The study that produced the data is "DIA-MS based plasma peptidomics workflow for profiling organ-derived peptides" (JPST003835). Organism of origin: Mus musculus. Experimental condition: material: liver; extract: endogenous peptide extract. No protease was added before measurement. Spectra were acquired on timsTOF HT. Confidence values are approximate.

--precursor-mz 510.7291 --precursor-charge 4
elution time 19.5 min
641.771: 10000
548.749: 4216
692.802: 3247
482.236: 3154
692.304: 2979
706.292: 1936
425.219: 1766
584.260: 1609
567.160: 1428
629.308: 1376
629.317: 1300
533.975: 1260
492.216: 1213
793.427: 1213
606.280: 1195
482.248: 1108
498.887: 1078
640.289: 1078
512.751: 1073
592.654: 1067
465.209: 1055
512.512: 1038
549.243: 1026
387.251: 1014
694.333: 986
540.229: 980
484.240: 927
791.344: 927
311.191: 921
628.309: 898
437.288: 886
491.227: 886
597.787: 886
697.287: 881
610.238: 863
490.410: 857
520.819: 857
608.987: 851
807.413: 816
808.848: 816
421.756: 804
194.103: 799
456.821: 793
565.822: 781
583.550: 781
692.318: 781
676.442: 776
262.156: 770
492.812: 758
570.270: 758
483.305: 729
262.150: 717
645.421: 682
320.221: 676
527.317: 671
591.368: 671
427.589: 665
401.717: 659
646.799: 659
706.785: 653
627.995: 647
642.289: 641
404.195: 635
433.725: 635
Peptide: RYGDFRADDADEFGYSR, 0.99
Precursor error: +5.1 ppm; Explained intensity: 47%; Backbone bonds with an ion: 10 of 16; Observed mass: 2038.887 Da; Residues the ladder does not order: R1-D4, F5-A7, S16-R17
Interpreted peaks: 641.77 [b11++]; 548.75 [b9++]; 692.80 [y12-NH3++]; 482.24 [y4]; 692.30 [y12-H2O++]; 706.29 [b12++]; 425.22 [y3]; 584.26 [b10++]; 629.31 [y5]; 492.22 [b4]; 465.21 [y4-NH3]; 540.23 [b9-NH3++]; 491.23 [b8++]; 697.29 [b12-H2O++]; 262.15 [y2]; 433.73 [b7++]